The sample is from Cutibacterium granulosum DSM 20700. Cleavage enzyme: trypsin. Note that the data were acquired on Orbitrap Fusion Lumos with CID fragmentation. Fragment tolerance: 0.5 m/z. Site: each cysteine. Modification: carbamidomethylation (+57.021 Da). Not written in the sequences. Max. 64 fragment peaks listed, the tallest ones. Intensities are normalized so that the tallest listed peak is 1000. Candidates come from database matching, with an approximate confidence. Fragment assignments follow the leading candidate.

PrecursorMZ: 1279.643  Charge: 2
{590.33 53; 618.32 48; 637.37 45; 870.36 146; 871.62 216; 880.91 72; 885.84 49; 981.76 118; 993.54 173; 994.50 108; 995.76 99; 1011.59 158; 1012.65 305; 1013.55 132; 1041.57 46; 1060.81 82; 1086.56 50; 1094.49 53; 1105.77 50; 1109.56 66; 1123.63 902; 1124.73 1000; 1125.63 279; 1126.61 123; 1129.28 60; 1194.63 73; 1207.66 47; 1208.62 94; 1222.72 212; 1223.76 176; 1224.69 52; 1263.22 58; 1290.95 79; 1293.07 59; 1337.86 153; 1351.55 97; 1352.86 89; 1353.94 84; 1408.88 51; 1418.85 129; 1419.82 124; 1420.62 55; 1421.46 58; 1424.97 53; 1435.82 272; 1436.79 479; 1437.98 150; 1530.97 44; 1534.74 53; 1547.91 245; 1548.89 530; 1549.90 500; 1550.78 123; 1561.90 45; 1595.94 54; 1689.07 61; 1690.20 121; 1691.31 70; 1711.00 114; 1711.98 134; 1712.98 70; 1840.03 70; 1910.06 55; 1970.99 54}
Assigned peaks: 1123.63 -> y10, 1435.82 -> b13, 1547.91 -> y14, 1222.72 -> y11, 1223.76 -> y11+i, 993.54 -> b9-H2O, 1011.59 -> b9, 870.36 -> y7, 1711.98 -> y15+i, 1418.85 -> b13-NH3, 1419.82 -> b13-NH3+i, 1711.00 -> y15, 1689.07 -> b16, 618.32 -> y5-H2O, 1207.66 -> b11, 1561.90 -> a15, 1530.97 -> y14-NH3
Top candidate: AGLFLSMQYPVEVPGVSM[+15.9949]SNFLR
Assignment confidence: 0.90
Runners-up: none found
PTMs: oxidation on M18
Chemical formula: C116H180N28O33S2
Explained intensity: 32%
Cleavages seen: 6 of 22
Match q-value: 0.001
Protein match: Cysteine desulfurase (sufC, U1FFP1)
Residues: 84-106
Organism: Cutibacterium granulosum
Observed mass: 2557.271 Da
Order not shown by the fragments: A1-Q8, P10-V11, P14-V16, S17-R23